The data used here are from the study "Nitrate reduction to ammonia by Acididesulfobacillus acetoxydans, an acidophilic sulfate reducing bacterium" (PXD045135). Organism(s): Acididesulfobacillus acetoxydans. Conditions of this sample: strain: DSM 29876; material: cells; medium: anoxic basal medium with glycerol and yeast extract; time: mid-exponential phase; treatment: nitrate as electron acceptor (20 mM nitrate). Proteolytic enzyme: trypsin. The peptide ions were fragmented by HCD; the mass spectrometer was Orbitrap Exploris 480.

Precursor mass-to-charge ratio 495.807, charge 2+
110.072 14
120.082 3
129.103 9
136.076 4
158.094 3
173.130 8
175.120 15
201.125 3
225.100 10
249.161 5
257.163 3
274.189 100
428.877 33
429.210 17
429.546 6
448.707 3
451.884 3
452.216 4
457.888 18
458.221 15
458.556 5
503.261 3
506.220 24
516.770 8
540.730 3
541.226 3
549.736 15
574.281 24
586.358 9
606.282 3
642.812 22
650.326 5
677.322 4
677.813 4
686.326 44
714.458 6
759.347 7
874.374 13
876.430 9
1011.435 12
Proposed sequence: YLKPTLAGK (0.90)
Elemental formula: C47H79N11O12 | Monoisotopic mass: 989.5910 Da | Matched intensity: 7% | Cleavages seen: 2 of 8 | Organism: Acididesulfobacillus acetoxydans | Observed mass: 989.599 Da | Order not shown by the fragments: Y1-L2, P4-K9
Ion assignments:
  129.10 y1-H2O
  136.08 imm. Y
  249.16 a2
  586.36 y6
  714.46 y7